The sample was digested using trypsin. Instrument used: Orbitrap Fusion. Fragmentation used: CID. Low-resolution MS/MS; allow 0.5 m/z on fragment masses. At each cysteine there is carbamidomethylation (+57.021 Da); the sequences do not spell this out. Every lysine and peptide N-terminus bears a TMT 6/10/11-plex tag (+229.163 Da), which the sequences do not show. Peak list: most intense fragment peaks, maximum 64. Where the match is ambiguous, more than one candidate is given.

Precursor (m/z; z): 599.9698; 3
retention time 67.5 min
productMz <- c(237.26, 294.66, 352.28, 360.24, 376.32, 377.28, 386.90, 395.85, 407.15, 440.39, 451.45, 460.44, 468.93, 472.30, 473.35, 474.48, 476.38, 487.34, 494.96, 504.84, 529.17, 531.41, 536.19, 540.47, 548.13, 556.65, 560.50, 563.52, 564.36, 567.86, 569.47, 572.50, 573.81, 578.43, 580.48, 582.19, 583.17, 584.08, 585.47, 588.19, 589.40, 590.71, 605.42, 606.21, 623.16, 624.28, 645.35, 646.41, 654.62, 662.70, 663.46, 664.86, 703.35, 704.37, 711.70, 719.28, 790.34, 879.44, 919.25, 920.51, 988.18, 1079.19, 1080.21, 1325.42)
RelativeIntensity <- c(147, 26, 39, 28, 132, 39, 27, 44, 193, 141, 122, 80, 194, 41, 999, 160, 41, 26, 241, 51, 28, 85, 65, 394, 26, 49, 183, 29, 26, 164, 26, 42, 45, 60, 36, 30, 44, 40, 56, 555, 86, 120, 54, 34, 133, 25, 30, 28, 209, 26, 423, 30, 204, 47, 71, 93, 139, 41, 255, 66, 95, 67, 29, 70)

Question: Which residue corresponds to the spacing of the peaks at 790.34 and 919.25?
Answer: The residue matching the gap of 128.91 is glutamate (E), residue mass 129.04.

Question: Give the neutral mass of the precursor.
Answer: (m/z − 1.00728) × 3 = 1796.888 Da.

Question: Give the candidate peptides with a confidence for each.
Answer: {"M[Oxidation]VNLSECMDPK": "confident, 99%"}

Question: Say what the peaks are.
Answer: {"473.35": "y2", "588.19": "y3", "663.46": "b9++", "540.47": "b7++", "919.25": "b6", "654.62": "b9-H2O++ or b9-NH3++", "703.35": "b4", "474.48": "y2 isotope", "237.26": "y2++", "440.39": "y5++", "790.34": "b5", "376.32": "y1", "451.45": "b6-H2O++", "719.28": "y4", "531.41": "b7-H2O++", "460.44": "b6++", "1325.42": "b9", "504.84": "y6++", "704.37": "b4 isotope", "395.85": "b5++", "879.44": "y5", "476.38": "b2", "360.24": "y4++", "294.66": "y3++", "548.13": "y7++"}